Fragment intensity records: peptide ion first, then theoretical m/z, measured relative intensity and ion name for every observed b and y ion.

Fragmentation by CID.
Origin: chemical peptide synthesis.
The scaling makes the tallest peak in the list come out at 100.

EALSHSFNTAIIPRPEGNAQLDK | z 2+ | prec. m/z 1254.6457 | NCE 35
503.28[5] [y4+]
538.26[2] [b5+]
574.32[1] [y5+]
586.29[2] [b11++]
625.29[3] [b6+]
669.36[2] [y12++]
688.36[2] [y6+]
745.38[19] [y7+]
769.41[3] [b14++]
772.36[4] [b7+]
811.95[3] [y15++]
817.94[2] [b15++]
868.97[4] [y16++]
874.43[1] [y8+]
882.46[4] [b16++]
886.41[8] [b8+]
910.97[2] [b17++]
942.50[3] [y17++]
971.48[16] [y9+]
986.02[4] [y18++]
987.45[6] [b9+]
1003.51[3] [b19++]
1054.55[13] [y19++]
1058.49[14] [b10+]
1067.54[11] [b20++]
1098.06[12] [y20++]
1124.08[12] [b21++]
1127.58[9] [y10+]
1154.61[28] [y21++]
1171.57[38] [b11+]
1181.59[100] [b22++]
1190.12[61] [y22++]
1224.63[88] [y11+]
1284.66[27] [b12+]
1337.72[49] [y12+]
1381.71[1] [b13+]
1450.80[11] [y13+]
1521.84[9] [y14+]
1537.81[7] [b14+]
1622.89[9] [y15+]
1736.93[8] [y16+]
1763.91[10] [b16+]
1884.00[6] [y17+]
1934.97[2] [b18+]
1971.03[5] [y18+]

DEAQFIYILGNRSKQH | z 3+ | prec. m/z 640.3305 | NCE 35
245.08[13] [b2+]
316.11[5] [b3+]
385.21[2] [y6++]
413.72[4] [y7++]
444.17[3] [b4+]
470.26[3] [y8++]
526.80[3] [y9++]
591.24[4] [b5+]
608.33[24] [y10++]
664.88[25] [y11++]
704.33[3] [b6+]
738.41[65] [y12++]
769.41[2] [y6+]
802.44[44] [y13++]
826.43[2] [y7+]
837.96[100] [y14++]
867.39[1] [b7+]
882.46[8] [b15++]

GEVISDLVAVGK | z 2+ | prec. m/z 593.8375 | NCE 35
187.07[10] [b2+]
204.13[35] [y2+]
286.14[33] [b3+]
303.20[14] [y3+]
374.24[40] [y4+]
394.73[1] [y8++]
399.22[25] [b4+]
451.27[2] [y9++]
473.31[20] [y5+]
486.26[14] [b5+]
500.81[37] [y10++]
565.33[10] [y11++]
586.39[9] [y6+]
701.42[27] [y7+]
714.37[13] [b7+]
788.45[100] [y8+]
813.44[36] [b8+]
884.47[23] [b9+]
901.54[65] [y9+]
983.54[98] [b10+]
1000.60[22] [y10+]
1040.56[4] [b11+]

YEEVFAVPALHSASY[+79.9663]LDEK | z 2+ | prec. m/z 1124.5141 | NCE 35
391.18[1] [y3+]
422.16[3] [b3+]
504.27[2] [y4+]
521.22[2] [b4+]
565.23[1] [y9++]
657.29[2] [y11++]
668.29[3] [b5+]
705.82[4] [y12++]
739.33[11] [b6+]
747.30[2] [y5+]
755.35[2] [y13++]
834.33[3] [y6+]
838.40[12] [b7+]
864.41[11] [y15++]
905.37[2] [y7+]
913.94[6] [y16++]
929.43[2] [b16++]
935.45[1] [b8+]
978.46[6] [y17++]
986.94[2] [b17++]
992.40[10] [y8+]
1006.49[1] [b9+]
1042.98[1] [y18++]
1051.46[3] [b18++]
1129.46[2] [y9+]
1242.54[4] [y10+]
1256.63[4] [b11+]
1313.58[8] [y11+]
1343.66[1] [b12+]
1410.63[100] [y12+]
1414.70[2] [b13+]
1501.73[1] [b14+]
1509.70[11] [y13+]
1580.74[7] [y14+]
1727.80[5] [y15+]
1744.76[1] [b15+]
1857.85[1] [b16+]
1972.87[6] [b17+]

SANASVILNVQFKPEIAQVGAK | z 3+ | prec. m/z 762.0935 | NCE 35
273.12[1] [b3+]
344.16[4] [b4+]
431.19[2] [b5+]
456.76[9] [y9++]
520.81[8] [y10++]
530.26[6] [b6+]
573.34[2] [y6+]
594.34[11] [y11++]
643.34[6] [b7+]
658.37[9] [y12++]
686.42[6] [y7+]
707.91[7] [y13++]
821.47[44] [y15++]
870.47[2] [b9+]
878.01[100] [y16++]
912.51[28] [y9+]
927.55[42] [y17++]
956.02[1] [b18++]
969.54[4] [b10+]
971.06[67] [y18++]
1005.55[2] [b19++]
1006.58[17] [y19++]
1063.60[13] [y20++]
1069.58[1] [b21++]
1097.59[3] [b11+]
1099.12[2] [y21++]
1244.66[5] [b12+]
1372.76[3] [b13+]

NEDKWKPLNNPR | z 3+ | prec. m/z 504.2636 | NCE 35
175.12[2] [y1+]
244.09[19] [b2+]
272.17[9] [y2+]
355.70[80] [y6++]
359.12[14] [b3+]
386.21[9] [y3+]
401.20[4] [b6++]
419.75[20] [y7++]
449.72[3] [b7++]
487.21[15] [b4+]
500.26[19] [y4+]
512.79[14] [y8++]
576.84[36] [y9++]
613.34[15] [y5+]
634.35[100] [y10++]
668.84[1] [b11++]
673.29[13] [b5+]
698.87[12] [y11++]
710.39[87] [y6+]
801.39[15] [b6+]
838.49[2] [y7+]
1024.57[1] [y8+]

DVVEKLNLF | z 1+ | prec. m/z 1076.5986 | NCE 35
314.17[1] [b3+]
443.21[9] [b4+]
571.31[9] [b5+]
634.39[13] [y5+]
684.39[41] [b6+]
763.43[14] [y6+]
798.44[27] [b7+]
862.50[7] [y7+]
911.52[100] [b8+]
961.57[8] [y8+]

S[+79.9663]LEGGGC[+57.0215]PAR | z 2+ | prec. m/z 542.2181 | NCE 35
175.12[16] [y1+]
246.16[2] [y2+]
280.63[1] [y5++]
281.09[25] [b2+]
309.14[2] [y6++]
343.21[47] [y3+]
402.18[11] [y8++]
410.13[46] [b3+]
458.72[3] [y9++]
467.15[20] [b4+]
503.24[22] [y4+]
524.18[45] [b5+]
560.26[23] [y5+]
581.20[3] [b6+]
617.28[34] [y6+]
674.30[100] [y7+]
741.23[11] [b7+]
803.35[23] [y8+]
838.28[1] [b8+]
909.32[11] [b9+]

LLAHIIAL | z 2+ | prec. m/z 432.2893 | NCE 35
132.10[19] [y1+]
203.14[47] [y2+]
227.18[11] [b2+]
298.21[1] [b3+]
316.22[3] [y3+]
331.22[3] [b6++]
366.74[30] [b7++]
548.36[10] [b5+]
566.37[1] [y5+]
637.40[30] [y6+]
661.44[86] [b6+]
732.48[100] [b7+]
750.49[4] [y7+]

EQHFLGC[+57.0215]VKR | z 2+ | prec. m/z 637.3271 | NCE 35
258.11[2] [b2+]
303.21[4] [y2+]
395.17[11] [b3+]
402.28[4] [y3+]
440.25[4] [y7++]
508.78[99] [y8++]
542.24[12] [b4+]
550.27[2] [b9++]
562.31[7] [y4+]
572.81[12] [y9++]
619.33[100] [y5+]
655.32[9] [b5+]
712.34[2] [b6+]
732.42[49] [y6+]
872.37[3] [b7+]
879.49[41] [y7+]
971.44[3] [b8+]
1016.55[14] [y8+]
1099.54[8] [b9+]
1144.60[2] [y9+]

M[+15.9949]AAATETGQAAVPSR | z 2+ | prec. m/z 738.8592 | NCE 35
219.08[1] [b2+]
262.15[4] [y2+]
290.12[4] [b3+]
359.20[100] [y3+]
361.15[6] [b4+]
458.27[31] [y4+]
462.20[5] [b5+]
529.31[14] [y5+]
558.79[4] [y11++]
591.24[6] [b6+]
600.35[14] [y6+]
692.29[3] [b7+]
728.40[6] [y7+]
785.43[10] [y8+]
877.37[4] [b9+]
886.47[18] [y9+]
948.41[8] [b10+]
1015.52[12] [y10+]
1019.45[30] [b11+]
1116.56[20] [y11+]
1118.51[92] [b12+]
1187.60[10] [y12+]
1302.60[1] [b14+]
1329.68[1] [y14+]

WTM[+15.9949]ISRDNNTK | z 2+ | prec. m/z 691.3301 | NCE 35
476.25[83] [y4+]
548.25[50] [b4+]
598.29[33] [y10++]
834.41[50] [y7+]
906.41[100] [b7+]
947.49[33] [y8+]
1094.53[17] [y9+]
1134.50[33] [b9+]
1235.55[33] [b10+]

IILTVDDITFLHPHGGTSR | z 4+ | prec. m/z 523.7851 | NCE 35
227.18[45] [b2+]
424.71[9] [y8++]
441.31[18] [b4+]
481.25[9] [y9++]
551.28[36] [y15+++]
554.79[18] [y10++]
584.96[100] [y16+++]
605.31[27] [y11++]
660.35[27] [y18+++]
776.88[27] [y14++]
826.41[27] [y15++]